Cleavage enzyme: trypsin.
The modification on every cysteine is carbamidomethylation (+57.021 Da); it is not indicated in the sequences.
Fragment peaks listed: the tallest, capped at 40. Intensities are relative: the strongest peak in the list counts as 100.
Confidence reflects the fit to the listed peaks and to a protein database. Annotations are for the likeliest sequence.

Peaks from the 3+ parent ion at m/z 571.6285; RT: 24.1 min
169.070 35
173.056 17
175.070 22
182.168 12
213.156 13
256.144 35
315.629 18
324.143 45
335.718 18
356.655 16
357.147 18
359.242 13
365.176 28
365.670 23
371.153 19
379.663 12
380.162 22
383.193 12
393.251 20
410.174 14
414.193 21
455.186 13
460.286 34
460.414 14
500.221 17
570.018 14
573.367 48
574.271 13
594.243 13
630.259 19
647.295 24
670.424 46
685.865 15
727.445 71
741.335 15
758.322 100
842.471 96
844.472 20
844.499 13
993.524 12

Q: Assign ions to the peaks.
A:
359.242	y3+ +AIR
460.286	y4+ +T
573.367	y5+ +I
670.424	y6+ +P
335.718	y6++
727.445	y7+ +G
842.471	y8+ +D
630.259	b6+
315.629	b6++
758.322	b7+ +Q
379.663	b7++
371.153	b7-NH3++
173.056	DG internal
383.193	LDGP internal

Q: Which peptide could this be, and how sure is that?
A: FSHSGNQLDGPITAIR
Match probability: 0.99
Other candidates: none close

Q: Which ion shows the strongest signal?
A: At m/z 758.322: b7+, corresponding to the first 7 residues (FSHSGNQ), charge 1+.

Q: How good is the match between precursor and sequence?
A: The calculated value is m/z 571.6287, and the resulting error is -0.3 ppm.